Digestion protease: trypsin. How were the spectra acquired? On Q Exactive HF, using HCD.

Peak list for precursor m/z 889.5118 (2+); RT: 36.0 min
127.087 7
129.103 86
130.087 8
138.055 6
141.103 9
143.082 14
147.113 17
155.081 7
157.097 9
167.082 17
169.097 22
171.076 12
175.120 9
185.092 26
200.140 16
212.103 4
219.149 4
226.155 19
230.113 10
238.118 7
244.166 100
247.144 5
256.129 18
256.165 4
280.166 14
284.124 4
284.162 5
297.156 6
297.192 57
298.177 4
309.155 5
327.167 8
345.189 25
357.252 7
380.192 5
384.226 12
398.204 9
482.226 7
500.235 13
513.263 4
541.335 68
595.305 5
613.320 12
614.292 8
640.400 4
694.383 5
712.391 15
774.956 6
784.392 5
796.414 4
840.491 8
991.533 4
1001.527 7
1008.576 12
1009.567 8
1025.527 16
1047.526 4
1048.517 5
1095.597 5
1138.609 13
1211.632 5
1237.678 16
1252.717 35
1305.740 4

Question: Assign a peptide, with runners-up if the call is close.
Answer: {"AASPAKPSSLDLVPSLPK": "very strong"}

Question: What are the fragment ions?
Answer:
| m/z | ion |
|---|---|
| 244.166 | y(2) |
| 129.103 | y(1)-H2O |
| 541.335 | y(5) |
| 297.192 | int PAK |
| 1252.717 | y(12) |
| 226.155 | y(2)-H2O |
| 256.129 | int ASP |
| 147.113 | y(1) |
| 1025.527 | b(11) |
| 1237.678 | b(13) |
| 280.166 | int PSL-H2O |
| 143.082 | b(2) |
| 500.235 | int PSSLD |
| 1138.609 | b(12) |
| 384.226 | int SPAK |
| 613.320 | int PSSLDL |
| 230.113 | b(3) |
| 398.204 | b(5) |
| 327.167 | b(4) |
| 130.087 | y(1)-NH3 |
| 357.252 | y(3) |
| 238.118 | int ASP-H2O |
| 774.956 | y(15)^2 |
| 309.155 | b(4)-H2O |
| 284.162 | int VPS |
| 380.192 | b(5)-H2O |
| 298.177 | int PSL |
| 513.263 | b(11)^2 |
| 640.400 | y(6) |
| 212.103 | b(3)-H2O |

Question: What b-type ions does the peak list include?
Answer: b2, b3, b4, b5, b11, b12 and b13.

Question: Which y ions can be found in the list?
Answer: y1, y2, y3, y5, y6, y12 and y15.

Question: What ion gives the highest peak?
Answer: mz=244.166; ion=y(2); description=the last 2 residues (PK), charge 1+